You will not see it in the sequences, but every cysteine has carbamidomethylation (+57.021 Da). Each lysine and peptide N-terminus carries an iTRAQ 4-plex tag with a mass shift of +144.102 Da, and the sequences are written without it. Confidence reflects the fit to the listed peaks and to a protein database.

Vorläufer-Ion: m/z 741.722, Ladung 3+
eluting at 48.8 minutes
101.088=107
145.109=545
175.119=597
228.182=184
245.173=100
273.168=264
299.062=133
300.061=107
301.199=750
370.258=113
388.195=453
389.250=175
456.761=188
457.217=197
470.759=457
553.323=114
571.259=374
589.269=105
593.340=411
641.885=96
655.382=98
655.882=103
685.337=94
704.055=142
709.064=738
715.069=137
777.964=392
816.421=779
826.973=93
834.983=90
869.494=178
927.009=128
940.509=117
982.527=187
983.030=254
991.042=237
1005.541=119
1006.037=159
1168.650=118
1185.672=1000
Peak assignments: 145.109: intact tag | 175.119: y1 | 245.173: a1 | 273.168: b1 | 370.258: int PK | 388.195: b2 | 389.250: y3 | 457.217: b3-98 | 470.759: b6-98(2+) | 571.259: b4-98 | 593.340: y9(2+) | 655.382: b8-98(2+) | 655.882: b8-98(2+) isotope | 709.064: parent-98(3+) | 777.964: y11(2+) | 816.421: y7 | 834.983: y12(2+) | 869.494: y13-98(2+) | 927.009: y14-98(2+) | 940.509: b6-98 | 1168.650: y9-17 | 1185.672: y9
Hits:
1. QDS(ph)NPKPKPSNEITR, 99%
Formula: C83[13C]9H156N26[15N]3O32P
Monoisotopic mass: 2222.1422 Da
Explained intensity: 70%
Bonds covered: 8 of 14
Species: Mus musculus
Measured neutral mass: 2222.144 Da

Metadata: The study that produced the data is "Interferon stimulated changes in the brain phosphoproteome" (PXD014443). The sample is from Mus musculus. Conditions of this sample: material: primary astrocytes; extract: singly phosphorylated peptides; fraction: 2. The peptides come from proteins digested with trypsin. Spectra were acquired on Q Exactive.